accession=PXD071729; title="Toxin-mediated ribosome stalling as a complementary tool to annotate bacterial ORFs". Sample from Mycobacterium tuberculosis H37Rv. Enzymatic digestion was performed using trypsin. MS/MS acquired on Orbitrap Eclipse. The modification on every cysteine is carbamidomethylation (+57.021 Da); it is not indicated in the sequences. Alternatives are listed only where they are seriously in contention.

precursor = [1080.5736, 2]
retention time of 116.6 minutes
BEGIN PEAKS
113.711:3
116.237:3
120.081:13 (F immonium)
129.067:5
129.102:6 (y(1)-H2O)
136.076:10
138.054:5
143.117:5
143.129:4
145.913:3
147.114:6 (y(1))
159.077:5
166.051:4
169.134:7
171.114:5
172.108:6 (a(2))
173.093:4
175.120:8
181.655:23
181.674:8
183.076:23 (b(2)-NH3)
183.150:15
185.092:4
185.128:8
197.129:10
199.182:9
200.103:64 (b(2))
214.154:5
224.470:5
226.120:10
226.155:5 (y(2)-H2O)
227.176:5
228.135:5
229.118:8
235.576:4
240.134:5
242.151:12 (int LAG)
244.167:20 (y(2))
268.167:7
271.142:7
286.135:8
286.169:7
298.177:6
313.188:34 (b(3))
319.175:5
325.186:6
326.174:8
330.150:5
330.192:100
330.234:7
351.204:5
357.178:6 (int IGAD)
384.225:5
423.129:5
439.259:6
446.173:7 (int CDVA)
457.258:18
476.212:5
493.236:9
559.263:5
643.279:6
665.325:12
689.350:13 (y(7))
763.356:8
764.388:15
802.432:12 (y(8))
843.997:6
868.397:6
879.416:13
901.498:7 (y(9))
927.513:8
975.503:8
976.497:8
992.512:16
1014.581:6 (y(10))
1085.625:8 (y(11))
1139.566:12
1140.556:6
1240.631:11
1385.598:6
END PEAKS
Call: AQILAGFCDVALVIGADTTPK [0.90]
Modifications: only the fixed ones
Elemental formula: C96H158N24O30S
Monoisotopic mass: 2159.1296 Da
Explained intensity: 31%
Bonds covered: 9 of 20
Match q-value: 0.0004
Species: Mycobacterium tuberculosis
Observed mass: 2159.133 Da
Order not fixed by the main ion series: A1-Q2, L4-V10, G15-T19